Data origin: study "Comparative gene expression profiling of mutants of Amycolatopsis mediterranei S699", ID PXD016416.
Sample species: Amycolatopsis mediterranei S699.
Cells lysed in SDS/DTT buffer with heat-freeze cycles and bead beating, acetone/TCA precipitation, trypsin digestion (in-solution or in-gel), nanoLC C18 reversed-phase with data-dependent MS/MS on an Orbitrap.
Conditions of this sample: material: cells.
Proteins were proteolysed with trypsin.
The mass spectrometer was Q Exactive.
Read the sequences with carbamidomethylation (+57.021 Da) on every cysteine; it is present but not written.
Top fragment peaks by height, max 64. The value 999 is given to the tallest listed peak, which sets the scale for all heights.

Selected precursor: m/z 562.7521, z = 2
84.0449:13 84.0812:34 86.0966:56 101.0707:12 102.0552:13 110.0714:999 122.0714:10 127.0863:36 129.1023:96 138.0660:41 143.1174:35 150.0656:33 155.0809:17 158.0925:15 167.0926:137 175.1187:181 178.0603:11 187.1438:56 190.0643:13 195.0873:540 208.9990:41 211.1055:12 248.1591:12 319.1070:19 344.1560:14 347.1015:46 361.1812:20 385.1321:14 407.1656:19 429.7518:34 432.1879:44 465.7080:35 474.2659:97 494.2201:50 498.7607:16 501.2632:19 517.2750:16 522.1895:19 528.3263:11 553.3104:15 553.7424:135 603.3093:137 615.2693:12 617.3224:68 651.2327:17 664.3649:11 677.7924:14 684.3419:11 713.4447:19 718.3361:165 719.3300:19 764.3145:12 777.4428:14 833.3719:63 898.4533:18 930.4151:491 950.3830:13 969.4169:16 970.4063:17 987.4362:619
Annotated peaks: 175.1187 -> y1; 361.1812 -> y3; 474.2659 -> y4; 603.3093 -> y5; 718.3361 -> y6; 833.3719 -> y7; 930.4151 -> y8; 465.7080 -> y8(2+); 987.4362 -> y9; 494.2201 -> y9(2+); 195.0873 -> b2; 407.1656 -> b4; 522.1895 -> b5; 651.2327 -> b6; 764.3145 -> b7; 950.3830 -> b9; 158.0925 -> y1-17; 344.1560 -> y3-17; 969.4169 -> y9-18; 970.4063 -> y9-17; 167.0926 -> a2; 553.7424 -> precursor-18(2+); 127.0863 -> GP-28 internal; 155.0809 -> GP internal; 385.1321 -> GPDD internal; 84.0449 -> E-18 immonium; 86.0966 -> L/I immonium; 102.0552 -> E immonium; 110.0714 -> H immonium
Interpretation: HGPDDELGER
Certainty: 99%
PTMs: none | Molecular formula: C45H69N15O19 | Theoretical neutral mass: 1123.4894 Da | Mass error: +0.2 ppm | Bond coverage: 8 of 9 | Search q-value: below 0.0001 | Protein: TetR family transcriptional regulator (RAM_11660, A0A9R0NUI4) | Residues: 94-103 | Taxon: Amycolatopsis mediterranei | Measured neutral mass: 1123.490 Da